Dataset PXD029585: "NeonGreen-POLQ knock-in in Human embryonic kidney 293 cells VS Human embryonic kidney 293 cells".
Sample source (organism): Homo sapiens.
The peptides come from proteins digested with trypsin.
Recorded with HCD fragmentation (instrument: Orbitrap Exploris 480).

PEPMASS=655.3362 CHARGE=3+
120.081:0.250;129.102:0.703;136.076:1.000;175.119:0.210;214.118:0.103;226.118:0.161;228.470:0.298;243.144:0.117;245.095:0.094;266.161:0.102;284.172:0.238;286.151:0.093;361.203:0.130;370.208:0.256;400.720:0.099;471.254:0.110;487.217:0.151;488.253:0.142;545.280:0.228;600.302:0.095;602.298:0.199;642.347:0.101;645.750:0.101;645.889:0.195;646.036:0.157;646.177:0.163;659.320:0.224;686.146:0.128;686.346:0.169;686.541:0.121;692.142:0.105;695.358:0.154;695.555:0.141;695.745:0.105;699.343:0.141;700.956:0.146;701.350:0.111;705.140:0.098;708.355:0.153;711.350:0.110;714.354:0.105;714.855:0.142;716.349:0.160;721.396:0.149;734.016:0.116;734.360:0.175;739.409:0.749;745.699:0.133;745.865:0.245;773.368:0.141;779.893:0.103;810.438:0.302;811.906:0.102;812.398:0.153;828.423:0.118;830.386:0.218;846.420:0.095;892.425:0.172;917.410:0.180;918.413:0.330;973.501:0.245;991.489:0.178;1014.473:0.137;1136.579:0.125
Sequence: VNKPM[+15.9949]ELYYAPTKEHK (prob. 0.99)
Mods: oxidation on M5
Monoisotopic mass: 1962.9873 Da
Explained intensity: 39%
Backbone bonds with an ion: 8 of 15
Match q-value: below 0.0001
Precursor neutral mass: 1962.987 Da
Order not shown by the fragments: V1-N2, P4-L7, T12-E14, H15-K16
Assignments: y1-H2O 129.102; imm. Y 136.076; b2 214.118; y2-H2O 266.161; y2 284.172; y6-H2O++ 361.203; y6++ 370.208; y5 642.347; y6-H2O 721.396; y6 739.409; y13-CH4SO++ 779.893; y7 810.438; y13++ 811.906; b7 828.423; y8 973.501; b8 991.489; y9 1136.579